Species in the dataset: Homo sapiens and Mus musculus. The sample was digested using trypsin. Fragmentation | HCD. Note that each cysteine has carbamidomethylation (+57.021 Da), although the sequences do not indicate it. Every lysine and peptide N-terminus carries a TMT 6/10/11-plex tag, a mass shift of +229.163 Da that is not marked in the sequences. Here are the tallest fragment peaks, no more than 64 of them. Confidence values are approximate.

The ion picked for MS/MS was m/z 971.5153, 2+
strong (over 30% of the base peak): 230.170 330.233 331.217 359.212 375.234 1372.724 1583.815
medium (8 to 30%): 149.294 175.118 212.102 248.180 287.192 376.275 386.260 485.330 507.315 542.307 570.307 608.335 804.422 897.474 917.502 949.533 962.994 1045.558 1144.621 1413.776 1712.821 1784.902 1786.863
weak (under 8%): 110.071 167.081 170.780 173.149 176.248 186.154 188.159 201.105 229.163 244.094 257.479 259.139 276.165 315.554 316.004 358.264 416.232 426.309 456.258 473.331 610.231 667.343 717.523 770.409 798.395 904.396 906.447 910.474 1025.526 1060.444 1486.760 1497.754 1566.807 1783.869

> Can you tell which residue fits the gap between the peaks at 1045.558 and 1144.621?
A residue mass of 99.068, that of valine (V), matches the observed gap of 99.063.

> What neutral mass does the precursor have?
From (m/z − 1.00728) × 2 we get 1941.016 Da.

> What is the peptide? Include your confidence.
{"EPNPMVQLSVQDVTR": "very strong"}

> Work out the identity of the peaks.
y1 175.118
internal-PN 212.102
intact tag 230.170
internal-QD 244.094
y2-NH3 259.139
y2 276.165
a1 331.217
b1 359.212
y3 375.234
a3 542.307
b3 570.307
a5 770.409
b5 798.395
y7 804.422
b6 897.474
y8 917.502
parent-NH3 2+ 962.994
b7 1025.526
y9 1045.558
y10 1144.621
y12 1372.724
y13 1486.760
y14-NH3 1566.807
y14 1583.815

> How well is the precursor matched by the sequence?
theoretical_mz=971.5169; error=-1.6 ppm.

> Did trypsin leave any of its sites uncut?
Zero.